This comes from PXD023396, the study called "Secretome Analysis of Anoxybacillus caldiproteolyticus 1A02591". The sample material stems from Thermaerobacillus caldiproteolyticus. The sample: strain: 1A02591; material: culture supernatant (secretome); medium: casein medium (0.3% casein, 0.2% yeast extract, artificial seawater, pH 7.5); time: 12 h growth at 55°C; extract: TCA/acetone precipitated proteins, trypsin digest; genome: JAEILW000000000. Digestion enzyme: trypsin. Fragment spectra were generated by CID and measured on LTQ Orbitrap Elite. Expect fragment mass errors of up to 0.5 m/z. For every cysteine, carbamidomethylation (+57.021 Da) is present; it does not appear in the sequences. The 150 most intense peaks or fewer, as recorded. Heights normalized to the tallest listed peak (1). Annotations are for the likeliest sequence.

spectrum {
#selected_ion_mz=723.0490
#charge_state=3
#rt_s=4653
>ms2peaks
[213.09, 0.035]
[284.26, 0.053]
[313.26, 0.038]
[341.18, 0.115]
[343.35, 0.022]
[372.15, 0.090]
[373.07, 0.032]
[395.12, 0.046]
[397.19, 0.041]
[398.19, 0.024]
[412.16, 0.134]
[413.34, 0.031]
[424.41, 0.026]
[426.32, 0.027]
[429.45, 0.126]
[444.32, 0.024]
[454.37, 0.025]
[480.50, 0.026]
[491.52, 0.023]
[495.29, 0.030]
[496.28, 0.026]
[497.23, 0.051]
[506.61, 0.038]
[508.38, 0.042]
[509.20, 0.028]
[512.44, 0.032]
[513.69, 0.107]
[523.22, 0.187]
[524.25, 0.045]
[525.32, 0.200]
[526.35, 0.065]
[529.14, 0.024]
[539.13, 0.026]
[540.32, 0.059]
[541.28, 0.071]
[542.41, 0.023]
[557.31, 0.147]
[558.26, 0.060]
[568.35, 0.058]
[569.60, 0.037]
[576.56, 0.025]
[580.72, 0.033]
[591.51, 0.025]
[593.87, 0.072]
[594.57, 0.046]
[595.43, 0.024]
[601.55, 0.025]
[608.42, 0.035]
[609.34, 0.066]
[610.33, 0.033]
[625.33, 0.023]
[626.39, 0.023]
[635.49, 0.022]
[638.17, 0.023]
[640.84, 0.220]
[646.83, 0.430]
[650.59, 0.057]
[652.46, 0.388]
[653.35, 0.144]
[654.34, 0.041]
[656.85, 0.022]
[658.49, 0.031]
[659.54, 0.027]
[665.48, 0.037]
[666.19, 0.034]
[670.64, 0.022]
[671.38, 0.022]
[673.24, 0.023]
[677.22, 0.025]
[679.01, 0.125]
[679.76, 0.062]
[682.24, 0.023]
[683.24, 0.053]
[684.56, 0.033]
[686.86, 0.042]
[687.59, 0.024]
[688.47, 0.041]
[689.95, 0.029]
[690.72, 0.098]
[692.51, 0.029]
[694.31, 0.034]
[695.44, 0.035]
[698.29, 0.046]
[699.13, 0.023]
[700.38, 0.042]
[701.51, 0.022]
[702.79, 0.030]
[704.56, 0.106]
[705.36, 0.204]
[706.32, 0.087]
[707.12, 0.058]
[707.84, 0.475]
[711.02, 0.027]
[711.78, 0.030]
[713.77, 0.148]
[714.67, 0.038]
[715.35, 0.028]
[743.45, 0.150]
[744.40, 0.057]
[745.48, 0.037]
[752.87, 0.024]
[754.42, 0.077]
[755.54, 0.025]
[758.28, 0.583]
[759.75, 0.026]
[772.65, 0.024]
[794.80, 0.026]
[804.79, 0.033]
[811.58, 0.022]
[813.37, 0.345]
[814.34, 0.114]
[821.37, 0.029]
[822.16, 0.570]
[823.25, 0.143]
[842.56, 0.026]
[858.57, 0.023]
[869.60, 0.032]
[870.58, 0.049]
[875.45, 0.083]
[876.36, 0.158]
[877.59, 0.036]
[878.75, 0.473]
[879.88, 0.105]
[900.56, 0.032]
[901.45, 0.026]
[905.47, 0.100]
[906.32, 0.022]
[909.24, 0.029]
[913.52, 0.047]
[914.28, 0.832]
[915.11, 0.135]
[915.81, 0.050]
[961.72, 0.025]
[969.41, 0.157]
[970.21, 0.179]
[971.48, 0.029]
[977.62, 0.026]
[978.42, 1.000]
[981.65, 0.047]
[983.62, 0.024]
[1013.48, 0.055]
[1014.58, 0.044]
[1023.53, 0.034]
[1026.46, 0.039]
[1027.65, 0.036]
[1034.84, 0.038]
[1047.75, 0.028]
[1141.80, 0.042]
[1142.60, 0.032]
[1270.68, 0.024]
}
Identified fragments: 557.31 = y5, 743.45 = y6, 372.15 = y6^2, 513.69 = y9^2, 679.01 = y12^2, 707.84 = y13^2, 758.28 = y14^2, 822.16 = y15^2, 878.75 = y16^2, 914.28 = y17^2, 978.42 = y18^2, 652.46 = y18^3, 213.09 = b2, 341.18 = b3, 525.32 = b5, 754.42 = b7, 981.65 = b10, 412.16 = b4 or y4-17, 969.41 = y18-17^2 or y18-18^2, 526.35 = b5 iso1, 558.26 = y5 iso1, 744.40 = y6 iso1, 755.54 = b7 iso1
Best candidate: VLQALQTGGLCPAN(+0.98)WKPGQK
P(correct): 0.90
Modified residues: deamidation on N14 | Molecular formula: C96H155N27O28S | Calculated mass: 2166.1256 Da | Precursor error: -0.2 ppm | Explained intensity: 47% | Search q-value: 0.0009 | Measured neutral mass: 2166.125 Da | Residues whose order the peaks leave open: V1-L2, G9-L10, P12-N14, K16-K20